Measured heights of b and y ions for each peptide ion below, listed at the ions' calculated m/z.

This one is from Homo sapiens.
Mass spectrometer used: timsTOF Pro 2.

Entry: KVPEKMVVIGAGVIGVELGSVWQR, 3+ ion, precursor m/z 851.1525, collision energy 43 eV
303.178: 0.314 y2+,
454.266: 0.341 b4+,
489.257: 0.386 y3+,
537.291: 0.507 y9++,
576.844: 0.309 b11++,
582.361: 0.448 b5+,
588.325: 0.305 y4+,
605.355: 0.641 b12++,
622.343: 0.327 y11++,
654.889: 0.386 b13++,
675.357: 0.188 y5+,
711.431: 0.430 b14++,
732.379: 1.000 y6+,
739.942: 0.318 b15++,
812.470: 0.099 b7+,
845.463: 0.256 y7+,
853.997: 0.368 b17++,
870.494: 0.256 y17++,
910.539: 0.256 b18++,
911.538: 0.256 b8+,
974.505: 0.480 y8+,
982.566: 0.161 b20++,
1024.622: 0.273 b9+,
1073.574: 0.152 y9+,
1081.644: 0.377 b10+,
1125.140: 0.395 b22++,
1130.595: 0.377 y10+,
1152.681: 0.157 b11+,
1162.643: 0.184 y22++,
1189.169: 0.175 b23++,
1209.702: 0.184 b12+,
1212.178: 0.314 y23++,
1243.679: 0.287 y11+,
1308.771: 0.256 b13+,
1342.748: 0.103 y12+,
1421.855: 0.161 b14+,
1527.828: 0.242 y15+,
1577.945: 0.260 b16+

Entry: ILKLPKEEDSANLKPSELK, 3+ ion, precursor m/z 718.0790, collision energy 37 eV
260.197: 0.361 y2+,
355.270: 0.902 b3+,
464.777: 0.850 y8++,
468.354: 0.571 b4+,
476.271: 0.346 y4+,
543.811: 0.722 y10++,
573.324: 0.519 y5+,
612.845: 0.489 b11++,
669.867: 0.564 b12++,
701.419: 0.331 y6+,
730.367: 0.075 y13++,
794.415: 0.414 y14++,
814.503: 0.286 y7+,
842.941: 0.865 y15++,
899.483: 0.819 y16++,
928.546: 0.542 y8+,
947.020: 0.609 b17++,
963.531: 0.496 y17++,
999.583: 0.188 y9+,
1003.562: 1.000 b18++,
1020.073: 0.406 y18++,
1201.642: 0.542 y11+,
1338.726: 0.346 b12+,
1451.810: 0.421 b13+,
1459.728: 0.248 y13+

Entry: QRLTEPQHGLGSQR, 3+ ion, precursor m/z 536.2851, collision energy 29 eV
363.201: 0.358 b6++,
377.701: 1.000 y7++,
390.210: 0.244 y3+,
398.251: 0.125 b3+,
427.230: 0.625 b7++,
447.231: 0.364 y4+,
490.257: 0.932 y9++,
495.759: 0.659 b8++,
499.299: 0.477 b4+,
524.270: 0.540 b9++,
560.315: 0.443 y5+,
580.812: 0.824 b10++,
609.323: 0.477 b11++,
617.337: 0.693 y6+,
628.341: 0.591 b5+,
661.844: 0.381 y12++,
716.868: 0.415 b13++,
725.394: 0.199 b6+,
739.895: 0.312 y13++,
754.395: 0.551 y7+,
853.453: 0.597 b7+,
882.454: 0.256 y8+,
979.507: 0.699 y9+

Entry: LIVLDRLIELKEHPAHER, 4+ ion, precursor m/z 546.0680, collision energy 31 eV
305.159: 0.299 y5++,
373.688: 0.314 y6++,
438.210: 0.279 y7++,
441.220: 0.159 y3+,
502.257: 0.569 y8++,
512.258: 0.338 y4+,
558.799: 0.198 y9++,
609.310: 1.000 y5+,
710.456: 0.219 b6+,
736.404: 0.192 y12++,
746.369: 0.485 y6+,
786.977: 0.201 b13++,
823.540: 0.129 b7+,
835.504: 0.162 b14++,
875.412: 0.174 y7+,
978.045: 0.168 y16++,
1003.507: 0.114 y8+,
1065.667: 0.147 b9+,
1178.751: 0.123 b10+

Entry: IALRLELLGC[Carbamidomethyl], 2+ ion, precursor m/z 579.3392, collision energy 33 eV
236.070: 0.550 y2+,
462.238: 0.650 y4+,
567.398: 0.325 b5+,
696.440: 1.000 b6+,
704.365: 0.381 y6+,
809.524: 0.700 b7+,
860.466: 0.312 y7+,
922.608: 0.962 b8+,
973.550: 0.444 y8+,
979.630: 0.300 b9+,
1044.587: 0.413 y9+

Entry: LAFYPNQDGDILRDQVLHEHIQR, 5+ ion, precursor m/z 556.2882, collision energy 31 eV
332.197: 1.000 b3+,
495.260: 0.160 b4+,
553.320: 0.312 y4+,
682.363: 0.542 y5+,
819.422: 0.278 y6+,
828.968: 0.549 y13++,
1159.633: 0.444 y9+

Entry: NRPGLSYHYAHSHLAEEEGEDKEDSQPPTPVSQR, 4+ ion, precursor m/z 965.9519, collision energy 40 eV
441.246: 1.000 y8++,
792.387: 0.649 y14++,
881.484: 0.381 y8+,
1096.575: 0.425 y10+,
1114.501: 0.067 y20++,
1211.601: 0.313 y11+

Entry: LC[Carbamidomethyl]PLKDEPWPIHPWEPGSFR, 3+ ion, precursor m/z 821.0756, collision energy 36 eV
274.122: 0.562 b2+,
488.238: 0.458 y8++,
743.879: 0.500 b12++,
925.436: 0.927 y15++,
953.476: 0.479 b8+,
975.468: 1.000 y8+,
1094.552: 0.531 y18++

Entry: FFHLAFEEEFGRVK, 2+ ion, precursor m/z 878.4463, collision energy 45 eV
402.282: 0.740 y3+,
432.203: 1.000 b3+,
459.304: 0.452 y4+,
545.287: 0.586 b4+,
606.372: 0.654 y5+,
616.324: 0.750 b5+,
735.415: 0.769 y6+,
763.393: 0.692 b6+,
864.457: 0.558 y7+,
892.435: 0.221 b7+,
993.500: 0.711 y8+,
1021.478: 0.106 b8+,
1140.568: 0.577 y9+,
1211.605: 0.635 y10+,
1324.690: 0.433 y11+,
1510.711: 0.414 b12+

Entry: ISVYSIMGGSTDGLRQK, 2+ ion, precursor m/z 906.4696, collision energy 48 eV
463.255: 0.424 b4+,
544.357: 0.277 y4+,
550.287: 0.416 b5+,
601.378: 0.344 y5+,
663.371: 0.164 b6+,
716.405: 0.466 y6+,
794.412: 0.302 b7+,
817.453: 0.256 y7+,
851.433: 0.349 b8+,
904.485: 0.189 y8+,
908.455: 0.147 b9+,
961.506: 0.223 y9+,
1018.528: 1.000 y10+,
1149.568: 0.546 y11+,
1262.652: 0.298 y12+,
1349.684: 0.156 y13+,
1512.748: 0.202 y14+,
1611.816: 0.172 y15+

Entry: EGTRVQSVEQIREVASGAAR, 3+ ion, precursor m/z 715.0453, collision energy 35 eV
444.220: 0.470 b4+,
515.294: 0.911 y10++,
532.284: 0.231 y6+,
579.323: 0.545 y11++,
631.352: 0.560 y7+,
756.892: 0.694 b13++,
760.395: 0.381 y8+,
800.924: 0.634 y15++,
850.458: 0.634 y16++,
913.971: 1.000 b17++,
949.490: 0.672 b18++,
985.008: 0.410 b19++,
986.490: 0.366 b9+

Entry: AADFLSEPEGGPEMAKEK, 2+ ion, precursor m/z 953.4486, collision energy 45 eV
405.177: 0.520 b4+,
518.261: 0.426 b5+,
605.293: 0.512 b6+,
734.336: 0.147 b7+,
831.388: 0.589 b8+,
832.423: 0.395 y7+,
889.445: 0.310 y8+,
946.466: 0.388 y9+,
1017.452: 0.341 b10+,
1075.509: 0.155 y10+,
1172.562: 1.000 y11+,
1301.604: 0.085 y12+,
1388.636: 0.465 y13+,
1431.610: 0.155 b14+